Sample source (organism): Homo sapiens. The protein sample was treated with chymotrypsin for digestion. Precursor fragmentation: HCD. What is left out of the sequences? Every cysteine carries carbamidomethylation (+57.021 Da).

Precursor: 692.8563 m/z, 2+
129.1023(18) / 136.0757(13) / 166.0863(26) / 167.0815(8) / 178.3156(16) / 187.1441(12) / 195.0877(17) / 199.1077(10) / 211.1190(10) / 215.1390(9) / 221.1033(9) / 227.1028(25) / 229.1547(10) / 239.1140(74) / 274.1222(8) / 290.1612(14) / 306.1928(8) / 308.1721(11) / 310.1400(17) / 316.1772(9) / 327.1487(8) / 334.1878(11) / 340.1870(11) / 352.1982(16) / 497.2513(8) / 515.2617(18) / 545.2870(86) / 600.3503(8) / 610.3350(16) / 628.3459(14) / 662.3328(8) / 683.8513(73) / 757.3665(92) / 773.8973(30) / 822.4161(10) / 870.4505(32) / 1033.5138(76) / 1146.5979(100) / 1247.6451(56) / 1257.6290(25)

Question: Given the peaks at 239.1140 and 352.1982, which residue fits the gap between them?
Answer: Between the peaks lies a gap of 113.0842, matching leucine or isoleucine (L/I), for which the residue mass is 113.0841.

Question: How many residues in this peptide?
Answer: A total of 11 residues.

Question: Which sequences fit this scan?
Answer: HTIYLPDCRPL (0.99)

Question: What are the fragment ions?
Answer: y2 = 229.1547, y4 = 545.2870, y6 = 757.3665, y7 = 870.4505, y8 = 1033.5138, y9 = 1146.5979, y10 = 1247.6451, b2 = 239.1140, b3 = 352.1982, b4 = 515.2617, b5 = 628.3459, b2-H2O = 221.1033, b3-H2O = 334.1878, b4-H2O = 497.2513, b5-H2O = 610.3350, b7-H2O = 822.4161, a2 = 211.1190, a5 = 600.3503, prec-H2O^2+ = 683.8513, int(TI-CO) = 187.1441, int(TI) = 215.1390, immonium Y = 136.0757